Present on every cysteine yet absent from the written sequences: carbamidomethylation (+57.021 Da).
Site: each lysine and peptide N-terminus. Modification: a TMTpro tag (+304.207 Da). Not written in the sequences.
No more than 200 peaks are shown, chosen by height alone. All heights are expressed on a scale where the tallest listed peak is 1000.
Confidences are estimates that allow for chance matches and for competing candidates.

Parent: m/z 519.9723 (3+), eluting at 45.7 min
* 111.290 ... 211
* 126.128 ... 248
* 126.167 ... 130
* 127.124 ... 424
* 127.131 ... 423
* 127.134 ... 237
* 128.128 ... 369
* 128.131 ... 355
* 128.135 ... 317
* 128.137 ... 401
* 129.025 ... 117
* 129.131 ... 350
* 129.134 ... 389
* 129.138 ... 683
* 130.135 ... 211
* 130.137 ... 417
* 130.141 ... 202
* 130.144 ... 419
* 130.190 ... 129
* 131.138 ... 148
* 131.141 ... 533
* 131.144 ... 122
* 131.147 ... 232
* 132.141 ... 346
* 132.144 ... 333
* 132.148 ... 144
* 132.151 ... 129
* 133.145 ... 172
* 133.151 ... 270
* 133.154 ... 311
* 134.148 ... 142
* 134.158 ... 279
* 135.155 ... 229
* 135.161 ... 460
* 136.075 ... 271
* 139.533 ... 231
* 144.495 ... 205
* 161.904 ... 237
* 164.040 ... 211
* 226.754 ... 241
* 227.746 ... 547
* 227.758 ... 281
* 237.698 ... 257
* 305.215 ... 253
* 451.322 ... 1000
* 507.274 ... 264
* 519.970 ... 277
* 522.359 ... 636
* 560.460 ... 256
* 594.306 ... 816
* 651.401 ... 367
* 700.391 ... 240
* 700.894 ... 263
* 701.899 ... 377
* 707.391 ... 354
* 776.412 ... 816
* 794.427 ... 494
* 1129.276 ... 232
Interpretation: SDSLSLEAK 99%
Calculated mass: 1556.8907 Da
Share of listed intensity explained: 77%
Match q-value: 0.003
From protein: Very large A-kinase anchor protein (CRYBG3, Q68DQ2)
Organism: Homo sapiens
Stretches of unproven order: S1-D2
Ion assignments:
126.13,reporter
127.12,reporter
127.13,reporter
127.13,reporter
128.13,reporter
128.13,reporter
128.14,reporter
128.14,reporter
129.13,reporter
129.13,reporter
129.14,reporter
130.14,reporter
130.14,reporter
130.14,reporter
130.14,reporter
131.14,reporter
131.14,reporter
131.14,reporter
131.15,reporter
132.14,reporter
132.14,reporter
132.15,reporter
132.15,reporter
133.15,reporter
133.15,reporter
133.15,reporter
134.15,reporter
134.16,reporter
135.16,reporter
135.16,reporter
305.22,cleaved tag
451.32,y1
507.27,b2
519.97,parent^3
522.36,y2
594.31,b3
651.40,y3
707.39,b4
776.41,b5-H2O
794.43,b5

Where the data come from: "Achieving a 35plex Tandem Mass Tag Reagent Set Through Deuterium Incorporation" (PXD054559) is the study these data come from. Source species: Homo sapiens. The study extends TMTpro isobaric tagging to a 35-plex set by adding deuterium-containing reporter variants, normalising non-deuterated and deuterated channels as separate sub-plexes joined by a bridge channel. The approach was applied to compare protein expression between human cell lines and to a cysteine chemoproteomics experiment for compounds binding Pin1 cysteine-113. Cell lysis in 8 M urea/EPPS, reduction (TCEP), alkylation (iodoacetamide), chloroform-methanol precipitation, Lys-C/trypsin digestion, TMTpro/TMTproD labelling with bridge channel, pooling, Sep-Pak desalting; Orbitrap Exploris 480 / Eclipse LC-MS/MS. Sample conditions: material: cells. Enzyme: trypsin. MS/MS fragmentation: HCD.